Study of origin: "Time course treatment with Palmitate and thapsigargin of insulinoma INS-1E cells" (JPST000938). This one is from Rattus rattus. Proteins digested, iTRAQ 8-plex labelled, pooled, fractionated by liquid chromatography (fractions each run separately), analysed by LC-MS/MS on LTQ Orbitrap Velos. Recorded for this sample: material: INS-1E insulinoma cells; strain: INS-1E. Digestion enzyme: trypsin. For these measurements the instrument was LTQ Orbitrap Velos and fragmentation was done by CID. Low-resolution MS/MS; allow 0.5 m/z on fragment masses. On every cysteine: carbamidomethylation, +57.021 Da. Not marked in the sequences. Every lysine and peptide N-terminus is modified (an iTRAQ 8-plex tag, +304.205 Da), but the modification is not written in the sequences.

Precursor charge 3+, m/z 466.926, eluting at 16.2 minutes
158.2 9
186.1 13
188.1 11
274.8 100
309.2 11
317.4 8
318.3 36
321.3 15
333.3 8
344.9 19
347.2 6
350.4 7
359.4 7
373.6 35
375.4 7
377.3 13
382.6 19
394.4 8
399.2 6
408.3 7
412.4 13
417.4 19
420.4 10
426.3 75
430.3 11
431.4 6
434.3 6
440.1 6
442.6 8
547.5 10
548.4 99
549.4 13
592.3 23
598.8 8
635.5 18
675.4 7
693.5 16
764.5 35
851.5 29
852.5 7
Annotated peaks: 274.8 (y2++ or b2++), 318.3 (y3++ or b3++), 373.6 (b4-H2O++ or y4-H2O++), 382.6 (b4++ or y4++), 417.4 (b5-H2O++ or y5-H2O++), 426.3 (y5++ or b5++), 434.3 (y1-NH3), 548.4 (b2 or y2), 635.5 (y3), 764.5 (y4), 851.5 (y5 or b5)
Best hit: QDSESPK, probability 50%
Neutral mass: 1397.756 Da